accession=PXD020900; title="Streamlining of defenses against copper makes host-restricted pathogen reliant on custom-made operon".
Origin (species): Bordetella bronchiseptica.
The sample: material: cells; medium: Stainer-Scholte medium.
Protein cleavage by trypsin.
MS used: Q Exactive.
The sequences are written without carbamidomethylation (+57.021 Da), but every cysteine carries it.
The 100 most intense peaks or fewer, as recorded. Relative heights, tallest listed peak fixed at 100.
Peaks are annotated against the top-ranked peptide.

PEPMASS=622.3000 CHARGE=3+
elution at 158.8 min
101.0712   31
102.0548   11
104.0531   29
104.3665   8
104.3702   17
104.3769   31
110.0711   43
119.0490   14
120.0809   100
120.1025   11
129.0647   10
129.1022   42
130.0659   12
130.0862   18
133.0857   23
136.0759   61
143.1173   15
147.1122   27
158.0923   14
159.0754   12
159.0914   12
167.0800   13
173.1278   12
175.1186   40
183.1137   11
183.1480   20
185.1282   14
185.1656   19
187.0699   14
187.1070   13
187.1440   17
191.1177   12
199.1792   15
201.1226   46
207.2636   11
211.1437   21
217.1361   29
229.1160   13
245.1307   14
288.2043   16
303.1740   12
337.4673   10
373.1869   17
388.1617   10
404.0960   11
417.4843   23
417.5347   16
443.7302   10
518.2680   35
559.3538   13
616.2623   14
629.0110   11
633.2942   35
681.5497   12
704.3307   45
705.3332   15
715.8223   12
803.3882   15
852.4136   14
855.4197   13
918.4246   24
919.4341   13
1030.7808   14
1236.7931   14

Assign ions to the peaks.
101.0712 Imm-Q, 104.0531 Imm-M, 158.0923 y1-NH3, 175.1186 y1, 217.1361 a2, 245.1307 b2, 303.1740 y3, 373.1869 b3, 388.1617 int. QMQ, 518.2680 y5, 616.2623 y6-NH3, 633.2942 y6, 704.3307 y7, 705.3332 y7 M+1, 803.3882 y8, 918.4246 y9, 919.4341 y9 M+1

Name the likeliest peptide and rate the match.
MIQMQTTLDVADNTGAR (confidence 99%)